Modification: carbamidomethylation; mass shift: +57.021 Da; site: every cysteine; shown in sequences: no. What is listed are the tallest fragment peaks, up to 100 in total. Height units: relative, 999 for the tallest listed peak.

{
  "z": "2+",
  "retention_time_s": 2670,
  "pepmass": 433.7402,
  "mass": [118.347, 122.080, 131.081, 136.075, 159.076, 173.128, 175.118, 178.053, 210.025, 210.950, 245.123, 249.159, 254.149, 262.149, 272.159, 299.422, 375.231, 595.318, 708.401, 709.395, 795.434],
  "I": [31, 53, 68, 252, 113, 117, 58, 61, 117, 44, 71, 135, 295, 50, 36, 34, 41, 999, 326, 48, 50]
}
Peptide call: ASLYGISR (confidence 0.99)
Monoisotopic mass: 865.4658 Da
Intensity explained: 79%
Cleavages seen: 6 of 7
From protein: Acetyltransferase RfbO, CysE/LacA/LpxA/NodL family (VC_0252, H9L4Q4)
Protein positions: 30-37
Species: Vibrio cholerae
Fragment annotation:
595.318	y5
708.401	y6
254.149	b3-H2O
136.075	imm. Y
159.076	b2
245.123	y2-NH3
131.081	a2
175.118	y1
795.434	y7
262.149	y2
375.231	y3
272.159	b3

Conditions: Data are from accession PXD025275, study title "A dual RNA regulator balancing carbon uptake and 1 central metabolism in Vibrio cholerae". The sample material stems from Vibrio cholerae O1 biovar El Tor str. N16961. The sample: material: cell lysate immunoprecipitate; genotype: wild type with SPA-tagged vcdP over-expression plasmid; treatment: anti-FLAG pull-down; medium: LB; time: mid-log phase. The proteins were cleaved with trypsin. Instrument: Q Exactive Plus; fragmentation: HCD.